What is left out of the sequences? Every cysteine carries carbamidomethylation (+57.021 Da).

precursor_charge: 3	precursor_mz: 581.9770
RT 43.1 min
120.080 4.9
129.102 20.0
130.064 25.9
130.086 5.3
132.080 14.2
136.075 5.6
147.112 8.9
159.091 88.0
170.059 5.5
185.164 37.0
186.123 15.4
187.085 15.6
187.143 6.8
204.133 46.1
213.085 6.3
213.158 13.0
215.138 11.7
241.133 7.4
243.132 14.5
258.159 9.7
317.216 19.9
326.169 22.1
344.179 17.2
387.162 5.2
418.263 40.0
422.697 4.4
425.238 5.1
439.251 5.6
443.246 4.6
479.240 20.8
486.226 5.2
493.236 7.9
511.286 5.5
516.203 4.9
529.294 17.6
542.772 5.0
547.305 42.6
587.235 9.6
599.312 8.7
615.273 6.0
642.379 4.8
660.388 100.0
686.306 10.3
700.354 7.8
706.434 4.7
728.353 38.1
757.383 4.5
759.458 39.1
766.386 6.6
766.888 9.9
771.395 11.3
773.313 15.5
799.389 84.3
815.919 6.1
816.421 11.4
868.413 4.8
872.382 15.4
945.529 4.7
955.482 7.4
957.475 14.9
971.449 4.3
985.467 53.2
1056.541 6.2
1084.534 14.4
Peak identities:
  129.10 y1-H2O+
  130.09 y1-NH3+
  147.11 y1+
  159.09 imm. W
  185.16 a2+
  186.12 y2-H2O+
  187.14 internal-TI-CO
  204.13 y2+
  213.16 b2+
  215.14 internal-TI
  243.13 internal-LE
  317.22 y3+
  326.17 internal-LET-H2O
  344.18 internal-LET
  387.16 internal-DRD
  418.26 y4+
  443.25 internal-VLET
  486.23 internal-VDRD
  493.24 b8++
  516.20 internal-DRDE
  529.29 y5-H2O+
  542.77 b9++
  547.31 y5+
  599.31 b5+
  642.38 y6-H2O+
  660.39 y6+
  700.35 y12-NH3++
  728.35 b6+
  757.38 y13-H2O++
  759.46 y7+
  766.39 y13++
  766.89 y13++ iso1
  771.40 a7+
  799.39 b7+
  815.92 y14++
  816.42 y14++ iso1
  945.53 y8+
  957.48 a8+
  985.47 b8+
  1056.54 a9+
  1084.53 b9+
Candidates, best first:
1. IVDRDEAWVLETIGK: confident
PTMs: none
Calculated monoisotopic mass: 1742.9203 Da
Mass error: -6.4 ppm
Bonds covered: 12 of 14
Species: Homo sapiens
Precursor neutral mass: 1742.909 Da
Order taken from the database: D3-D5

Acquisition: organism=Homo sapiens. Precursors were fragmented using HCD.